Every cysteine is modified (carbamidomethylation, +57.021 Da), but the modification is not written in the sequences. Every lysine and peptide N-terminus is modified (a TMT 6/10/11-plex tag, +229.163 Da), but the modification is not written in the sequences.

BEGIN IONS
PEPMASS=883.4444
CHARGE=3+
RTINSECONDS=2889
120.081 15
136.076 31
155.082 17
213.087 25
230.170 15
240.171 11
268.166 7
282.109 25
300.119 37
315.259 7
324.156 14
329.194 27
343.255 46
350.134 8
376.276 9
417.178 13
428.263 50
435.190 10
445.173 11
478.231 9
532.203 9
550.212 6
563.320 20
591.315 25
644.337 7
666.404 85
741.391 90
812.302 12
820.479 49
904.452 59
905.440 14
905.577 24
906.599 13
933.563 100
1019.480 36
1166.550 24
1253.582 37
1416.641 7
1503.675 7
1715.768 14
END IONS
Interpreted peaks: y3 = 329.194, y4 = 428.263, y6 = 644.337, y7 = 741.391, y8 = 904.452, y9 = 1019.480, y10 = 1166.550, y11 = 1253.582, y12 = 1416.641, y13 = 1503.675, y15 = 1715.768, b1 = 343.255, b4 = 666.404, b6 = 820.479, b7 = 933.563, a1 = 315.259, int(PG) = 155.082, int(PD) = 213.087, int(PGL) = 268.166, int(PDS-18) = 282.109, int(PDS) = 300.119, int(PPE) = 324.156, int(SFD) = 350.134, int(PPEPG) = 478.231, int(PDSYS) = 550.212, int(PPEPGL) = 591.315, immonium F = 120.081, immonium Y = 136.076, cleaved tag = 230.170
Suggested sequence: LPPEPGLPDSYSFDYPTDVGPR [very high]
Mods: only the fixed ones | Chemical formula: C119[13C]4H179N26[15N]O38 | Calculated monoisotopic mass: 2647.3009 Da | Precursor mass error: +4.0 ppm | Bond coverage: 14 of 21 | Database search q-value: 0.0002

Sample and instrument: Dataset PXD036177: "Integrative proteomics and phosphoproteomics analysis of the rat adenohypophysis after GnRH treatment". Taxon: Rattus norvegicus. Conditions of this sample: material: adenohypophysis; multiplexed conditions: negative control and GnRH (gonadorelin) treated. Digested with trypsin. Spectra were acquired by HCD fragmentation; the instrument was Q Exactive HF.